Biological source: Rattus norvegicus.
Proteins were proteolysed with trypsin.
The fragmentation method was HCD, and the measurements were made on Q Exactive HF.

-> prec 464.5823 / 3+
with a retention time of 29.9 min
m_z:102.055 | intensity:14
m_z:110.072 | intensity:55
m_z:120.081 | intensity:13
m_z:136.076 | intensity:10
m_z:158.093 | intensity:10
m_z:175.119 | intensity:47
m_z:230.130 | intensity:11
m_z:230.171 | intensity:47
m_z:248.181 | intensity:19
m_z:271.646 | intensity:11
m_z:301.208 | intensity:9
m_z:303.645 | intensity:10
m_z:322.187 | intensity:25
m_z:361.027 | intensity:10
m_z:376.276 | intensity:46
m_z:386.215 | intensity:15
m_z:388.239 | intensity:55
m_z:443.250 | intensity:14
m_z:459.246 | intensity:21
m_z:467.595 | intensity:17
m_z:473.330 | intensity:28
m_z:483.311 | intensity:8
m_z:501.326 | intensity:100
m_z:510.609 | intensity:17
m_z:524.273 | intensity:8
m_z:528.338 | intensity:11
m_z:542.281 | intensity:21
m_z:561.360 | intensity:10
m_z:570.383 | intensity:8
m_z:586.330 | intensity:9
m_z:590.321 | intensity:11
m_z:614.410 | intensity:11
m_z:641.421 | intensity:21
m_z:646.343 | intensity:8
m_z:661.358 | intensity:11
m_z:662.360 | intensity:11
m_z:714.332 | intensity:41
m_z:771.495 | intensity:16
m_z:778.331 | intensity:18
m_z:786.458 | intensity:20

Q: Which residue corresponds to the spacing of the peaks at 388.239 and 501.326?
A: That is a gap of 113.087, so it matches leucine or isoleucine (L/I) (residue mass 113.084).

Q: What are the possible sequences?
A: (tmt)-ASLLGDM(ox)HFR
Probability correct: 0.99

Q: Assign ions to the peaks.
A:
175.119,y1 +R
322.187,y2 +F
459.246,y3 +H
230.130,y3 2+
303.645,y4 2+ +M(ox)
778.331,y6 +GD
301.208,b1 +(tmt)-A
388.239,b2 +S
501.326,b3 +L
614.410,b4 +L
786.458,b6 +GD
158.093,y1-NH3
542.281,y4-CH4SO
271.646,y4-CH4SO 2+
714.332,y6-CH4SO
483.311,b3-H2O
473.330,a3
443.250,p-CH4SO 3+
110.072,imm. H
120.081,imm. F
230.171,whole tag

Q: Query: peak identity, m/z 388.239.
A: m/z: 388.239 | Ion: b2 | Description: the first 2 residues (AS), charge 1+